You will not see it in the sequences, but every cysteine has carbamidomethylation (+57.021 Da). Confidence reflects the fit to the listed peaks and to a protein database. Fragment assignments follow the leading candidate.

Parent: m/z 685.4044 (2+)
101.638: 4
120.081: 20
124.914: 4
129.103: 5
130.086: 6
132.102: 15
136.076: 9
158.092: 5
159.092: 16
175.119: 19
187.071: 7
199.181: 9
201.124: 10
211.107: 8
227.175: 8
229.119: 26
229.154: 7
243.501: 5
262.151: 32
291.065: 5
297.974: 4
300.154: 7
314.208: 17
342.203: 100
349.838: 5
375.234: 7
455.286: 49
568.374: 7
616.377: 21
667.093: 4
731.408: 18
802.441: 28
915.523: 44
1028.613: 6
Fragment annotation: 175.12 [y1], 262.15 [y2], 375.23 [y3], 616.38 [y5], 731.41 [y6], 802.44 [y7], 915.52 [y8], 1028.61 [y9], 229.12 [b2], 342.20 [b3], 455.29 [b4], 568.37 [b5], 158.09 [y1-NH3], 211.11 [b2-H2O], 201.12 [a2], 314.21 [a3], 187.07 [int. AD], 199.18 [int. LL-CO], 227.18 [int. LL], 300.15 [int. LAD]
Assignment: [+27.9949]-TVLLLADQLISR
Confidence in the match: 0.90
Calculated mass: 1368.7977 Da
Bond coverage: 9 of 11
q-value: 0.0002
From protein: non-specific serine/threonine protein kinase (SMACR_01363, A0A8S8ZYD9)
Position in protein: 107-118
Species: Sordaria macrospora

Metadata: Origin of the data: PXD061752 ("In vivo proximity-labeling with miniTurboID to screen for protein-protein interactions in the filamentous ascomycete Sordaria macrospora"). Sampled organism(s): Sordaria macrospora. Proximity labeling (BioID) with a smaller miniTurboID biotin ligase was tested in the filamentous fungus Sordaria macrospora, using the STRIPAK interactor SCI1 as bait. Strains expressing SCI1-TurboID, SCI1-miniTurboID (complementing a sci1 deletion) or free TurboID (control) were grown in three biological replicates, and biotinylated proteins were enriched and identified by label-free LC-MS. Mycelium grown 3 days in BMM, biotin pulse; lysis, Strep-Tactin affinity capture of biotinylated proteins, SDS-PAGE, in-gel trypsin digestion, C18 StageTips; nanoLC C18 on Q Exactive HF, data-dependent top10 HCD; MaxQuant LFQ. Recorded for this sample: material: mycelium, biotin affinity-enriched proteins; medium: Biomalt maize medium. Protein cleavage by trypsin. Analysis was carried out on Q Exactive HF. These are deconvoluted peaks, so an ion of higher charge, the precursor included, can appear at its 1+ m/z.